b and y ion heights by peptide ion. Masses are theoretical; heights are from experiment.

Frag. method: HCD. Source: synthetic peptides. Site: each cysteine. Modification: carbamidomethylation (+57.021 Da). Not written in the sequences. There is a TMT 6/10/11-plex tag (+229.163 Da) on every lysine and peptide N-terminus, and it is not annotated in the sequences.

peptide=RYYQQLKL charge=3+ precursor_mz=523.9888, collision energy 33
132.102 <9.0> = y1;
193.639 <9.0> = b1²⁺;
275.171 <8.0> = b2²⁺;
356.703 <15.0> = b3²⁺;
386.271 <12.0> = b1;
420.732 <29.0> = b4²⁺;
484.761 <36.0> = b5²⁺;
489.360 <100.0> = y2;
541.303 <19.0> = b6²⁺;
602.444 <55.0> = y3;
712.398 <12.0> = b3;
730.502 <26.0> = y4;
840.457 <4.0> = b4;
858.561 <4.0> = y5;
968.515 <4.0> = b5;
1021.624 <3.0> = y6

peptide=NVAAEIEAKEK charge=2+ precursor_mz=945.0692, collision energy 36
344.213 <100.0> = b1;
376.276 <60.0> = y1;
443.282 <84.0> = b2;
505.318 <28.0> = y2;
514.319 <74.0> = b3;
531.832 <4.0> = y5²⁺;
585.356 <47.0> = b4;
588.374 <12.0> = y6²⁺;
652.895 <3.0> = y7²⁺;
688.414 <14.0> = y8²⁺;
692.914 <15.0> = b9²⁺;
714.398 <89.0> = b5;
723.932 <13.0> = y9²⁺;
757.435 <24.0> = b10²⁺;
773.466 <13.0> = y10²⁺;
827.482 <37.0> = b6;
862.576 <29.0> = y3;
933.613 <65.0> = y4;
956.525 <40.0> = b7;
1027.562 <17.0> = b8;
1062.656 <56.0> = y5;
1175.740 <54.0> = y6;
1304.783 <38.0> = y7;
1375.820 <47.0> = y8;
1384.820 <12.0> = b9;
1446.857 <59.0> = y9;
1513.863 <12.0> = b10;
1545.925 <19.0> = y10

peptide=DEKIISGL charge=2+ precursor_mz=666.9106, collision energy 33
132.102 <1.0> = y1;
189.123 <2.0> = y2;
276.155 <3.0> = y3;
345.197 <16.0> = b1;
389.239 <1.0> = y4;
472.794 <44.0> = b4²⁺;
474.240 <10.0> = b2;
529.337 <100.0> = b5²⁺;
572.853 <52.0> = b6²⁺;
601.363 <29.0> = b7²⁺;
831.498 <2.0> = b3;
859.581 <4.0> = y6;
944.582 <3.0> = b4;
988.624 <7.0> = y7;
1057.666 <2.0> = b5

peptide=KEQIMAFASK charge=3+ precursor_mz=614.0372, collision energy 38
294.218 <6.0> = b1²⁺;
358.739 <35.0> = b2²⁺;
376.276 <22.0> = y1;
422.768 <100.0> = b3²⁺;
463.308 <44.0> = y2;
479.310 <63.0> = b4²⁺;
534.345 <47.0> = y3;
544.831 <76.0> = b5²⁺;
580.349 <57.0> = b6²⁺;
587.428 <5.0> = b1;
653.883 <21.0> = b7²⁺;
681.413 <34.0> = y4;
689.402 <12.0> = b8²⁺;
716.471 <5.0> = b2;
732.918 <3.0> = b9²⁺;
752.450 <32.0> = y5;
844.529 <11.0> = b3;
883.491 <20.0> = y6;
957.613 <5.0> = b4;
996.575 <4.0> = y7;
1088.654 <5.0> = b5;
1124.634 <3.0> = y8;
1159.691 <5.0> = b6;
1253.676 <2.0> = y9;
1306.759 <3.0> = b7;
1377.797 <2.0> = b8

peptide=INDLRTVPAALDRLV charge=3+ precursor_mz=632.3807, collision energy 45
118.086 <3.0> = y1;
231.170 <6.0> = y2;
343.254 <20.0> = b1;
387.271 <32.0> = y3;
421.258 <9.0> = b5²⁺;
427.758 <2.0> = y8²⁺;
457.297 <17.0> = b2;
471.782 <4.0> = b6²⁺;
502.298 <4.0> = y4;
521.316 <4.0> = b7²⁺;
569.843 <2.0> = b8²⁺;
572.324 <100.0> = b3;
605.361 <15.0> = b9²⁺;
605.867 <11.0> = y11²⁺;
615.382 <3.0> = y5;
640.880 <14.0> = b10²⁺;
662.409 <23.0> = y12²⁺;
685.408 <7.0> = b4;
686.420 <10.0> = y6;
697.422 <3.0> = b11²⁺;
754.935 <9.0> = b12²⁺;
757.457 <11.0> = y7;
776.944 <1.0> = y14²⁺;
854.509 <41.0> = y8;
953.578 <6.0> = y9;
1054.625 <11.0> = y10;
1209.715 <1.0> = b9;
1280.752 <1.0> = b10

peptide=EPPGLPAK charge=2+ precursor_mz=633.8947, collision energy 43
359.213 <59.0> = b1;
376.276 <35.0> = y1;
406.266 <3.0> = y6²⁺;
447.313 <11.0> = y2;
454.792 <13.0> = y7²⁺;
456.266 <11.0> = b2;
544.366 <100.0> = y3;
610.340 <8.0> = b4;
657.450 <6.0> = y4;
714.471 <10.0> = y5;
723.424 <5.0> = b5;
811.524 <16.0> = y6;
908.577 <14.0> = y7

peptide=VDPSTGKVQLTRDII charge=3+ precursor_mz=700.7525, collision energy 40
132.102 <2.0> = y1;
329.239 <17.0> = b1;
444.266 <100.0> = b2;
516.314 <3.0> = y4;
541.318 <1.0> = b3;
572.342 <12.0> = b7²⁺;
617.362 <3.0> = y5;
621.877 <11.0> = b8²⁺;
628.350 <4.0> = b4;
685.906 <15.0> = b9²⁺;
730.446 <4.0> = y6;
736.954 <2.0> = y11²⁺;
742.448 <4.0> = b10²⁺;
780.470 <2.0> = y12²⁺;
786.419 <2.0> = b6;
792.972 <2.0> = b11²⁺;
828.996 <58.0> = y13²⁺;
858.504 <4.0> = y7;
886.509 <5.0> = y14²⁺;
928.536 <1.0> = b13²⁺;
957.573 <4.0> = y8

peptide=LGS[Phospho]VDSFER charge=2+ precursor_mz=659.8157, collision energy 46
175.119 <100.0> = y1;
304.162 <6.0> = y2;
343.254 <35.0> = b1;
400.276 <18.0> = b2;
451.230 <6.0> = y3;
538.262 <68.0> = y4;
653.289 <4.0> = y5

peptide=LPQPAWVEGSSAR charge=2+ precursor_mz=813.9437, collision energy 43
175.119 <41.0> = y1;
246.156 <9.0> = y2;
333.188 <4.0> = y3;
343.254 <100.0> = b1;
420.220 <8.0> = y4;
440.307 <8.0> = b2;
477.242 <65.0> = y5;
568.366 <30.0> = b3;
606.284 <20.0> = y6;
705.353 <17.0> = y7;
736.456 <22.0> = b5;
891.432 <14.0> = y8;
922.535 <5.0> = b6;
962.469 <12.0> = y9;
1059.522 <58.0> = y10;
1187.580 <4.0> = y11;
1284.633 <74.0> = y12

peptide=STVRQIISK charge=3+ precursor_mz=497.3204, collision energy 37
288.700 <1.0> = y3²⁺;
317.202 <7.0> = b1;
337.213 <55.0> = b4²⁺;
376.276 <27.0> = y1;
401.243 <15.0> = b5²⁺;
418.250 <23.0> = b2;
457.785 <10.0> = b6²⁺;
463.308 <100.0> = y2;
487.321 <12.0> = y6²⁺;
514.327 <9.0> = b7²⁺;
517.318 <29.0> = b3;
536.856 <5.0> = y7²⁺;
557.843 <7.0> = b8²⁺;
576.392 <64.0> = y3;
587.379 <8.0> = y8²⁺;
673.419 <8.0> = b4;
689.476 <19.0> = y4;
817.534 <12.0> = y5;
914.562 <2.0> = b6;
1027.646 <2.0> = b7